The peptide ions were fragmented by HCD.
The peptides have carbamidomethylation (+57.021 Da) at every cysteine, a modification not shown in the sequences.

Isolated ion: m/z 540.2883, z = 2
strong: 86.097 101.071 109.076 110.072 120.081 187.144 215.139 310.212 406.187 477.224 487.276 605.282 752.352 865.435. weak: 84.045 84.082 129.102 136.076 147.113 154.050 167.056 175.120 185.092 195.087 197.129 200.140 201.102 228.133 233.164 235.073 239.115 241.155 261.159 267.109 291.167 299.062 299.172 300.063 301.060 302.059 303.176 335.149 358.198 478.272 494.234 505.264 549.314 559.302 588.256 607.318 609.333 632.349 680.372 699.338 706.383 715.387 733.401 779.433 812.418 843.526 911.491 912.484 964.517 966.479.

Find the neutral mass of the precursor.
From (m/z − 1.00728) × 2 we get 1078.562 Da.

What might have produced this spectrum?
LTLFQAACR, 99%

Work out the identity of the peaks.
[(84.045, "immonium Q-NH3"), (86.097, "immonium L/I"), (101.071, "immonium Q"), (120.081, "immonium F"), (175.120, "y1"), (187.144, "a2"), (197.129, "b2-H2O"), (215.139, "b2"), (233.164, "internal LF-CO"), (239.115, "y4++"), (261.159, "internal LF"), (310.212, "b3-H2O"), (335.149, "y2"), (406.187, "y3"), (477.224, "y4"), (588.256, "y5-NH3"), (605.282, "y5"), (752.352, "y6"), (865.435, "y7"), (966.479, "y8")]